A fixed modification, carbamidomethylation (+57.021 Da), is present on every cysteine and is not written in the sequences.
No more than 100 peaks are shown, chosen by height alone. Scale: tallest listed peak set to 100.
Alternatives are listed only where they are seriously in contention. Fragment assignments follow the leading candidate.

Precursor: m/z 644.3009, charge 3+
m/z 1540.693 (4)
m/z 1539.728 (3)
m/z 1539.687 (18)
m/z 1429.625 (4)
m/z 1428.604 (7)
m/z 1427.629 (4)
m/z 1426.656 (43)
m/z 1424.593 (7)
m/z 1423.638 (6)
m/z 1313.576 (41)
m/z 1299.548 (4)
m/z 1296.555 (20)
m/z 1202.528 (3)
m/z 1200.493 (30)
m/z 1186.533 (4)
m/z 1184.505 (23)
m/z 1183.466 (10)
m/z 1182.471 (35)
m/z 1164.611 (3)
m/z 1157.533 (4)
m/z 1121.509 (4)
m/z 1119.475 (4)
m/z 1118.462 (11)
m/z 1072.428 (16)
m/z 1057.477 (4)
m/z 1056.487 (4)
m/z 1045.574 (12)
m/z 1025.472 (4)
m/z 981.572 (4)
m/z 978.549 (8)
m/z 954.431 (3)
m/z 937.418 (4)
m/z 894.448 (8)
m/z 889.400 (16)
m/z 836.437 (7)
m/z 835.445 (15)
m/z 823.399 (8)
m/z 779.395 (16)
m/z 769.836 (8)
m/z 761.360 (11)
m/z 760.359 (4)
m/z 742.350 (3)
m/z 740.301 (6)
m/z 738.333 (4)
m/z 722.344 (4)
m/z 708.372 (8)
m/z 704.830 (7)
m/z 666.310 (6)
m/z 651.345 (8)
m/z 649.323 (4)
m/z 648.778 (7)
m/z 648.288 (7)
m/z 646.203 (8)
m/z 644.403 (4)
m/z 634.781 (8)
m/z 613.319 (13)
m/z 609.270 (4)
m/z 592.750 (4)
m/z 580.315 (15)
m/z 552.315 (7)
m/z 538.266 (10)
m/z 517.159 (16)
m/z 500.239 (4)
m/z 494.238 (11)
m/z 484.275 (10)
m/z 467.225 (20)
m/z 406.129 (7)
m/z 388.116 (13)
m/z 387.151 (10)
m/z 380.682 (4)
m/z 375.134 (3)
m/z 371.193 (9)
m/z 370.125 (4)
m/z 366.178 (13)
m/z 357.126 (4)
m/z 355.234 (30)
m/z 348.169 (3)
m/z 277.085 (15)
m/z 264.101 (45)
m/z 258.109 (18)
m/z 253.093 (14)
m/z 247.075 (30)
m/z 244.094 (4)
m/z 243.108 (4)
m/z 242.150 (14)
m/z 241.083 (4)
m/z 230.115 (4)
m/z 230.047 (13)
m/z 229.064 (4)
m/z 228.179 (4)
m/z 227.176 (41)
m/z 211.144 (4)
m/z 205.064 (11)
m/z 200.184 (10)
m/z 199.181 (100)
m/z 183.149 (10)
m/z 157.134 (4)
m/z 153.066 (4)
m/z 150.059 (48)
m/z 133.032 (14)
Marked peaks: 150.059 = y1+; 199.181 = a2+; 200.184 = a2+ M+1; 227.176 = b2+; 228.179 = b2+ M+1; 247.075 = y2-NH3+; 264.101 = y2+; 355.234 = b3+; 366.178 = internal-LHD; 371.193 = internal-LQE; 375.134 = y3-NH3+; 387.151 = internal-QEE; 388.116 = internal-EEM[Oxidation]-H2O; 406.129 = internal-EEM[Oxidation]; 467.225 = internal-TLHD; 484.275 = b4+; 494.238 = internal-HDIQ; 500.239 = internal-LQEE; 613.319 = b5+; 704.830 = b12-H2O++; 740.301 = y6-NH3+; 742.350 = b6-H2O+; 760.359 = b6+; 761.360 = b13-H2O++; 889.400 = b7+; 954.431 = y8-NH3+; 1025.472 = y9-NH3+; 1157.533 = b10-NH3+; 1426.656 = b12+; 1429.625 = y12-H2O+; 1539.728 = b13+
Proposed peptide: LLQEEM[Oxidation]EATLHDIQNM (0.99)
Mods: oxidation on M6
Formula: C80H131N21O30S2
Mass error: -0.2 ppm
Explained intensity: 46%
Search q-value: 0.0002
Measured neutral mass: 1929.881 Da

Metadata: The study covers Spodoptera frugiperda and Trichoplusia ni. Cell pellets lysed by sonication in RapiGest, reduced/alkylated, TCA precipitated, LysC/trypsin digested, HLB desalted, offline high-pH RP fractionation into 10 pooled fractions; nanoLC-MS/MS DDA HCD on Orbitrap Fusion Lumos. Experimental condition: strain: High Five; material: cells; extract: tryptic peptides, high pH reversed-phase prefractionated; method: MaxQuant Andromeda peak list, HCD FTMS. Digestion: trypsin. Where isotope peaks gave a fragment's charge, it was converted to its singly charged m/z.